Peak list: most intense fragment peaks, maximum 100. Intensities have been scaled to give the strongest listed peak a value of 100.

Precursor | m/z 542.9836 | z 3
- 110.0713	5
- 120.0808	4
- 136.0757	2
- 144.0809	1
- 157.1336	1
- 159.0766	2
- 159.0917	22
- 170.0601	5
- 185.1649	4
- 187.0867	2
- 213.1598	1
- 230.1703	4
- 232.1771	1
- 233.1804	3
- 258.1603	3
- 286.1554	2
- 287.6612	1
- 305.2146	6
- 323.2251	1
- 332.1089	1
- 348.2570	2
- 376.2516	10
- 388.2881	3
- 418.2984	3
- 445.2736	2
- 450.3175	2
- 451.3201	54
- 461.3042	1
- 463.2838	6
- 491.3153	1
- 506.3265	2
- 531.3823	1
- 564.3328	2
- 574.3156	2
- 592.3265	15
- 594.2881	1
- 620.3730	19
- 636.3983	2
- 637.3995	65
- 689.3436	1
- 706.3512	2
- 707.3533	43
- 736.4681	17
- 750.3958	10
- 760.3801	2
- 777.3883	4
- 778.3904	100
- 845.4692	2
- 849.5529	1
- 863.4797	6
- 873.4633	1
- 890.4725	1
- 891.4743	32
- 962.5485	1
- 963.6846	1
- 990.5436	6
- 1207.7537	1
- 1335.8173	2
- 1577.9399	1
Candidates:
  (+304.21)-ASEN(+0.98)AIVWK(+304.21) (99%)
Precursor mass error: +1.0 ppm
Bonds covered: 8 of 8
Protein's organism: Rattus norvegicus
Precursor neutral mass: 1625.929 Da
Residues the ladder does not order: none
Identified fragments: 451.3201 -> y1; 637.3995 -> y2; 736.4681 -> y3; 849.5529 -> y4; 376.2516 -> b1; 463.2838 -> b2; 592.3265 -> b3; 707.3533 -> b4; 778.3904 -> b5; 891.4743 -> b6; 990.5436 -> b7; 620.3730 -> y2-NH3; 445.2736 -> b2-H2O; 574.3156 -> b3-H2O; 689.3436 -> b4-H2O; 760.3801 -> b5-H2O; 873.4633 -> b6-H2O; 348.2570 -> a1; 564.3328 -> a3; 750.3958 -> a5; 863.4797 -> a6; 962.5485 -> a7; 185.1649 -> int(IV-CO); 213.1598 -> int(IV); 258.1603 -> int(VW-CO); 286.1554 -> int(VW); 332.1089 -> int(SEN(+0.98)); 159.0917 -> imm W; 305.2146 -> intact tag

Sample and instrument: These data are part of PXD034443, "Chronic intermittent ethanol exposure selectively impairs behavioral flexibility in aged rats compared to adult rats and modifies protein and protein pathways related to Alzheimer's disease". This one is from Rattus norvegicus. Peptides were generated by digestion with trypsin. What were the spectra measured on? Q Exactive HF.